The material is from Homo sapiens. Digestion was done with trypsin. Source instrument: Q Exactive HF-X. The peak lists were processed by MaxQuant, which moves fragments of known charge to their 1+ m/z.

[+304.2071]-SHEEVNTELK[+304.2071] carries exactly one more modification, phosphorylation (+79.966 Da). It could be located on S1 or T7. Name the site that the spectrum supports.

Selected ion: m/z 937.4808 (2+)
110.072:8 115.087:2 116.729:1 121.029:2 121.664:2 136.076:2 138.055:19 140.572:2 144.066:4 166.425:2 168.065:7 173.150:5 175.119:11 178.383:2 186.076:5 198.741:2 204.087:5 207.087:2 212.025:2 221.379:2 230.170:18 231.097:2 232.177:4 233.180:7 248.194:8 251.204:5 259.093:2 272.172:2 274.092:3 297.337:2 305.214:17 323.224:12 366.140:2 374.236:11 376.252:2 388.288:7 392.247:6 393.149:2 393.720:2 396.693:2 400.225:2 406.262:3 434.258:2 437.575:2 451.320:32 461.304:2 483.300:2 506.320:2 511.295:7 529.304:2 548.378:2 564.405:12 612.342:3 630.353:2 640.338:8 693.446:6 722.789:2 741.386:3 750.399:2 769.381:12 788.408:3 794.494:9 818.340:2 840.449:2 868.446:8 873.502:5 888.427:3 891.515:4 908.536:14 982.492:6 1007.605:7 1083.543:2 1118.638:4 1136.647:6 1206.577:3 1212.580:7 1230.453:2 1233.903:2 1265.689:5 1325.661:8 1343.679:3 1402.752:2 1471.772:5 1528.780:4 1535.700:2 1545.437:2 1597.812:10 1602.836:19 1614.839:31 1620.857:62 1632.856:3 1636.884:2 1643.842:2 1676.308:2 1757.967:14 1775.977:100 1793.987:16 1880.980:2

So it is S1: [+304.2071]-S[+79.9663]HEEVNTELK[+304.2071]. Looking at y4 at 794.494, y5 at 908.536 and y6 at 1007.605, the match is with S1, not with T7.

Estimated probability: 0.99
Matched peaks: immonium H = 110.072, whole tag = 305.214, y1 = 451.320, b2-H3PO4 = 511.295, y2 = 564.405, b3-H3PO4 = 640.338, y3 = 693.446, b4-H3PO4 = 769.381, y4 = 794.494, b5-H3PO4 = 868.446, y5-NH3 = 891.515, y5 = 908.536, b6-H3PO4 = 982.492, y6 = 1007.605, b7-H3PO4 = 1083.543, y7-H2O = 1118.638, y7 = 1136.647, b8-H3PO4 = 1212.580, y8 = 1265.689, b9-H3PO4 = 1325.661, y9 = 1402.752